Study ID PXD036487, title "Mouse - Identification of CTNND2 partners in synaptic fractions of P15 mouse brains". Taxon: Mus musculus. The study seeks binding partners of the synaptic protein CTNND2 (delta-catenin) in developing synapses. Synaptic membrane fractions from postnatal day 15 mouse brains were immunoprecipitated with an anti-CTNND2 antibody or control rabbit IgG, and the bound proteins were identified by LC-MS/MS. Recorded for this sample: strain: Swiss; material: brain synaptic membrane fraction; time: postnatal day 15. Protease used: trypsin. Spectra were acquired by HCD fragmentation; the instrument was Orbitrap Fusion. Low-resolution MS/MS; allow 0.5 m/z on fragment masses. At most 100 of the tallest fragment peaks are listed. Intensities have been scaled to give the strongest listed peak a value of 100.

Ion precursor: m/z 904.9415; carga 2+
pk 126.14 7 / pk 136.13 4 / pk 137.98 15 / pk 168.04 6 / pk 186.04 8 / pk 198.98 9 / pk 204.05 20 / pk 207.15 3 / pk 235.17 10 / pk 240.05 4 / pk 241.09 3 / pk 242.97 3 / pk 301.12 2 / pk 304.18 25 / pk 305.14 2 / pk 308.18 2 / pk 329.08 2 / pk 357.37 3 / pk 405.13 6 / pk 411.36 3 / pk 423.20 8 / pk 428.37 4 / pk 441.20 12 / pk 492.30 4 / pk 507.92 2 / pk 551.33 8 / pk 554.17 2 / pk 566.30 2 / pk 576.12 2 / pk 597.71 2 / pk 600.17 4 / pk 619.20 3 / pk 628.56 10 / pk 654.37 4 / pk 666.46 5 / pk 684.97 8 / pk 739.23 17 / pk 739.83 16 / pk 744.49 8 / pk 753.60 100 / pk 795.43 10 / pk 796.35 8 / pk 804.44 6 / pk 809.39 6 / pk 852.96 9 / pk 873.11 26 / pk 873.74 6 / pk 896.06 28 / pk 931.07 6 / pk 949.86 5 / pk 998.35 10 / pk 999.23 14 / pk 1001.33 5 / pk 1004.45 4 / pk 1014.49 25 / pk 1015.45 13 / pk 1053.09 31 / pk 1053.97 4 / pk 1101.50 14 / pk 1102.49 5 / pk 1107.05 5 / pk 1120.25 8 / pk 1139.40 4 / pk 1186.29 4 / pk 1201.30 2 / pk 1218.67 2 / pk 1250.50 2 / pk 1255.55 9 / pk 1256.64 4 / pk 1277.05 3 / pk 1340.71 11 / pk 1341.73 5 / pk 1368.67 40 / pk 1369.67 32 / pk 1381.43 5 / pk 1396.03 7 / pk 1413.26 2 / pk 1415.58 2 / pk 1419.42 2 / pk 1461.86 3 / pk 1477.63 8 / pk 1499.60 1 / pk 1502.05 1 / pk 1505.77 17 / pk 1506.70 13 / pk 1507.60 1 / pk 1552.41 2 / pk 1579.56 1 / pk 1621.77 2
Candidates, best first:
1. TRVAPEASSDSPGLHPTS (firm)
Molecular formula: C75H121N23O29 | Calculated mass: 1807.8701 Da | Precursor mass error: -0.9 ppm | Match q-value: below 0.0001 | Protein's organism: Mus musculus | Observed mass: 1807.868 Da | Residues whose order the peaks leave open: T1-V3, P5-E6, A7-D10, P12-G13, T17-S18
Fragment ions:
207.15	y2 +TS
304.18	y3 +P
441.20	y4 +H
554.17	y5 +L
357.37	b3 +TRV
428.37	b4 +A
654.37	b6 +PE
1014.49	b10
1101.50	b11 +S
551.33	b11^2
1255.55	b13 +PG
628.56	b13^2
1368.67	b14 +L
1505.77	b15 +H
753.60	b15^2
423.20	y4-H2O
240.05	b2-H2O
411.36	b4-NH3
1340.71	a14
795.43	y8 or b8-NH3
896.06	p-H2O^2
1015.45	b10 13C
1102.49	b11 13C
1256.64	b13 13C
1369.67	b14 13C
1506.70	b15 13C